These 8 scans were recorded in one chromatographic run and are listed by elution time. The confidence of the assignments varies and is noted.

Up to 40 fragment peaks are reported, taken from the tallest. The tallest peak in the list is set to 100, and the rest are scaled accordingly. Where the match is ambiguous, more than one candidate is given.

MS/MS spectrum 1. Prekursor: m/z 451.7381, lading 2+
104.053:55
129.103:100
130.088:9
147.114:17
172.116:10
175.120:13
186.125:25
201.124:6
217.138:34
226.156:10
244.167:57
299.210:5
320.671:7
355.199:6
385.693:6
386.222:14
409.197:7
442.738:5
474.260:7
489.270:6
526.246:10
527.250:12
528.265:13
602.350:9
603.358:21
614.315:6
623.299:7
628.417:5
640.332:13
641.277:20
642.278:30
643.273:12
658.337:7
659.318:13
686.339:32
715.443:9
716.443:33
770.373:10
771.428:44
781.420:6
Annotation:
ion	m/z
Imm-M	104.053
y1-H2O	129.103
y1-NH3	130.088
y1	147.114
a2	217.138
y2-H2O	226.156
y2	244.167
y6-H2O^2	320.671
y3-H2O	355.199
y7^2	386.222
p-H2O^2	442.738
y4	474.260
y6-H2O	640.332
y6	658.337
b6	659.318
y7	771.428
Putative peptide: MIT[Dehydrated]TTEPK
Confidence in the match: 0.40
Also possible: MITT[Dehydrated]TEPK 0.40; none of these 0.20
These differ only in where the modification sits.
From protein: Stage IV sporulation protein A (DEACI_2607, A0A8S0Y3G1) | Neutral mass: 901.462 Da

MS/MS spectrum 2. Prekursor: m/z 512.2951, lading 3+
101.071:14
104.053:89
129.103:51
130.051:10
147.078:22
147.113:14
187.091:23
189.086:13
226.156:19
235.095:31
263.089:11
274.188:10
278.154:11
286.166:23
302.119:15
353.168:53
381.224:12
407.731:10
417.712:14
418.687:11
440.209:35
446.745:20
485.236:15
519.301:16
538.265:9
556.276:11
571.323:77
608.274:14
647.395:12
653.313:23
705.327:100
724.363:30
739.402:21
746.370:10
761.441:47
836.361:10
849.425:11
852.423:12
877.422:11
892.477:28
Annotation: none made
Putative peptide: unassigned
Neutral mass: 1533.863 Da

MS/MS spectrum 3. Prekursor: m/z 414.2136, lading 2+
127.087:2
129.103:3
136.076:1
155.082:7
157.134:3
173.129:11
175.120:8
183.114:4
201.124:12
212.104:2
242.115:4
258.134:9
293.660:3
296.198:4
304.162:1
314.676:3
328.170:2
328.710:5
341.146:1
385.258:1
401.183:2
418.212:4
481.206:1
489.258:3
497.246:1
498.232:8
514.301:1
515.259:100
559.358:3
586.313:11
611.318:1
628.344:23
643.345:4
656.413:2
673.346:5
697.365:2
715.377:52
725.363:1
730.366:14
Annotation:
ion	m/z
a2	127.087
b2	155.082
y1	175.120
b3	242.115
y5^2	293.660
y6-H2O^2	328.170
y4	489.258
y5	586.313
y6	673.346
y7	730.366
Putative peptide: PGSPAWGR
Confidence in the match: 0.99
Molecular formula: C37H54N12O10 | Mass error: +4.9 ppm | From protein: Glycoside hydrolase superfamily (DEACI_1039, A0A8S0XAT9) | Neutral mass: 826.413 Da | Cleavage: one end was not made by the enzyme

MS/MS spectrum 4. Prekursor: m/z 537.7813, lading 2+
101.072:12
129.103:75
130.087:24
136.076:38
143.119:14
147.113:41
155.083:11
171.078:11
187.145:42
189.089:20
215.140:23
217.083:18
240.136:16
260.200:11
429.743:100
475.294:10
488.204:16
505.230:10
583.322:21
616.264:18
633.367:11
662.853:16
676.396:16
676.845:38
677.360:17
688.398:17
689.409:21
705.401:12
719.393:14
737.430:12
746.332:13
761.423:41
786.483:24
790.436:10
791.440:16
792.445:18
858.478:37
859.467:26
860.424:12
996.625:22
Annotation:
ion	m/z
y1-H2O	129.103
y1-NH3	130.087
y1	147.113
a2	189.089
b2	217.083
y2	260.200
y8^2	429.743
y5	633.367
y7	761.423
y8	858.478
Putative peptide: TDPGALEMLK
Confidence in the match: 0.99
Molecular formula: C46H79N11O16S | Mass error: +5.0 ppm | From protein: Carbon monoxide dehydrogenase (DEACI_1305, A0A8S0WZ83) | Neutral mass: 1073.548 Da | Cleavage: one end was not made by the enzyme

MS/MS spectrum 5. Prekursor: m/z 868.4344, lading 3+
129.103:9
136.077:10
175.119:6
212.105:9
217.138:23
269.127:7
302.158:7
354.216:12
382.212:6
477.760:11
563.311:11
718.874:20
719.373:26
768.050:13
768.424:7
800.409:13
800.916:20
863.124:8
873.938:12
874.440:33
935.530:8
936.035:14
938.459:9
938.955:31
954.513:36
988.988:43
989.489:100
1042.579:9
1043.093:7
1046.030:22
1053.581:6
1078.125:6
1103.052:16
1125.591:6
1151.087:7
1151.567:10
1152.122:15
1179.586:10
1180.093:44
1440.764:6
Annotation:
ion	m/z
Imm-Y	136.077
y1	175.119
PN internal	212.105
a2	217.138
GPN internal	269.127
b3	302.158
LGPN internal	382.212
y12^2	719.373
y19^3	768.050
y14^2	874.440
y15^2	938.955
y16^2	989.489
y17^2	1046.030
y18^2	1103.052
y19^2	1151.567
y20^2	1180.093
Putative peptide: MLGPNITEFYPEEMPN[Deamidated]LPPRTR
Confidence in the match: 0.75
Also possible: none of these 0.25
Neutral mass: 2602.281 Da

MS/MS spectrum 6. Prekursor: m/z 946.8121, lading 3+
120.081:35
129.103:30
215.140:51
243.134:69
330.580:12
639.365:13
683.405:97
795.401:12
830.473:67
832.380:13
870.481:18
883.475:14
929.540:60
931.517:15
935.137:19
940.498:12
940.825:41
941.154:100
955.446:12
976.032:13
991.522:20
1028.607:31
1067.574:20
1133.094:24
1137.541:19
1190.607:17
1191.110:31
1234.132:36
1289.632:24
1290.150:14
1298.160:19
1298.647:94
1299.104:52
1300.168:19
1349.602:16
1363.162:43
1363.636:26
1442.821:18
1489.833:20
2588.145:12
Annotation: none made
Putative peptide: unknown
Neutral mass: 2837.414 Da

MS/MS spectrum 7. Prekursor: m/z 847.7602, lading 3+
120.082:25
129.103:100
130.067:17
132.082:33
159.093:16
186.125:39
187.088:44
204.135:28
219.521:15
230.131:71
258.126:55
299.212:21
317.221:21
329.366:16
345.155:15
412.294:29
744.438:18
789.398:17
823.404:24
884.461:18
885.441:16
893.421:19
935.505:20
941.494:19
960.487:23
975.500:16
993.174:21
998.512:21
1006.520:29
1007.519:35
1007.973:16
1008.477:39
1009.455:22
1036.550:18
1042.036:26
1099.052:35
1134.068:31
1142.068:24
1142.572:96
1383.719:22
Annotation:
ion	m/z
Imm-F	120.082
y1-H2O	129.103
Imm-W	159.093
y2-H2O	186.125
y2	204.135
a2	230.131
b2	258.126
y3-H2O	299.212
y3	317.221
b3	345.155
y7	823.404
y16^2	941.494
y17^2	998.512
y9	1007.519
y18^2	1042.036
y19^2	1099.052
y20-NH3^2	1134.068
y20^2	1142.572
y12	1383.719
Putative peptide: AWSNSNLQQEFTKAIEN[Deamidated]FDIGK
Confidence in the match: 0.75
Also possible: none of these 0.25
Neutral mass: 2540.259 Da

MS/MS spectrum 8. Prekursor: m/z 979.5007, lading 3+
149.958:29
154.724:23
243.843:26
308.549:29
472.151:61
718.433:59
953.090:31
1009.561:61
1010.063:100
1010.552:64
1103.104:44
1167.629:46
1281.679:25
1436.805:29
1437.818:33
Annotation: none made
Putative peptide: unidentified
Neutral mass: 2935.480 Da

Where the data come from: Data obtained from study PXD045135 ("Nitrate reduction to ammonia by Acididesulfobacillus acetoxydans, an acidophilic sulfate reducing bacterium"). Origin (species): Acididesulfobacillus acetoxydans. Cells sonicated, proteins reduced, alkylated, captured by protein aggregation capture, trypsin digested, C8 cleanup; nanoLC EASY-nLC1000 C18 50 min gradient, Orbitrap Exploris 480 DDA, MaxQuant LFQ. The sample: strain: DSM 29876; material: cells; medium: anoxic basal medium with glycerol and yeast extract; time: mid-exponential phase; treatment: sulfate as electron acceptor (20 mM sulfate). enzyme=trypsin. Tandem mass spectra were obtained on Orbitrap Exploris 480 by means of HCD fragmentation.